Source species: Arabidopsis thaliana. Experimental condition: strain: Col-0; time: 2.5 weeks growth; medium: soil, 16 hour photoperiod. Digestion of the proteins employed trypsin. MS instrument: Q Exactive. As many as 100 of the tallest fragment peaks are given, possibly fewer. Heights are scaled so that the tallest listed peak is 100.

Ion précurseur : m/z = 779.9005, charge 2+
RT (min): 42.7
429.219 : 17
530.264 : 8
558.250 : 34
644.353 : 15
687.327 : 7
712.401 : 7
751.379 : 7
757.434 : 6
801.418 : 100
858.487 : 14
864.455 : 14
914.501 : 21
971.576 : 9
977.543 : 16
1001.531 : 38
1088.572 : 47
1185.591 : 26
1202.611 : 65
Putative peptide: GWLNSSLPW(diox)IEPK
Probability: 0.85
Not ruled out: nothing close
Chemical formula: C73H107N17O21; Calculated monoisotopic mass: 1557.7827 Da; Error: +2.4 ppm; Share of listed intensity explained: 66%; Cleavages seen: 5 of 12; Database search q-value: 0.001; Measured neutral mass: 1557.786 Da; Order taken from the database: G1-L3, P8-K13
Peak annotations: y6 (801.418); y7 (914.501); y8 (1001.531); y9 (1088.572); y10 (1202.611); y10-NH3 (1185.591)